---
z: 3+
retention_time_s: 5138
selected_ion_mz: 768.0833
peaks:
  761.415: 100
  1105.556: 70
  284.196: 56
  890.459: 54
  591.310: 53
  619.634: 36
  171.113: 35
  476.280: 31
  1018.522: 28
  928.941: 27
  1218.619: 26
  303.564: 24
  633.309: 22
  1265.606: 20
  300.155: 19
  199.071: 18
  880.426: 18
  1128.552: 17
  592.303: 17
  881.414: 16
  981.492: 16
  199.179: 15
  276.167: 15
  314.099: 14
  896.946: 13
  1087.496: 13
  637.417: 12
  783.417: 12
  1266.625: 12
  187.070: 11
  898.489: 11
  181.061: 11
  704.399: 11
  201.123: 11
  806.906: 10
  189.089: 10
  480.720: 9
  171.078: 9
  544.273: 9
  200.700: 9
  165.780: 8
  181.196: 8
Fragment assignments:
- y2 +TR, 276.167
- y4 +SL, 476.280
- y5 +D, 591.310
- y6 +I, 704.399
- y7 +G, 761.415
- y8 +E, 890.459
- y9 +Q, 1018.522
- y10 +S, 1105.556
- y11 +L, 1218.619
- b2 +GL, 171.113
- b3 +L, 284.196
- y10-H2O++, 544.273
- int GE, 187.070
- int LS, 201.123
- int IGE, 300.155
Candidate: GLLIGEIMSAVLSQEGIDSLTR (99%)
Mods: none | Elemental formula: C99H172N26O34S | Share of listed intensity explained: 56% | From protein: Complement component 5 (C5, A0A0F6QMJ3) | Position in protein: 981-1002 | Species: Bos taurus | Precursor neutral mass: 2301.228 Da

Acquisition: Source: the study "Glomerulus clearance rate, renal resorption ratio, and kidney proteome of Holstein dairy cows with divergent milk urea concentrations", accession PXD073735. Derived from Bos taurus. Recorded for this sample: strain: German Holstein; material: kidney cortex and medulla; medium: total mixed ration, 15% crude protein. Protease: trypsin. Instrument = Q Exactive HF.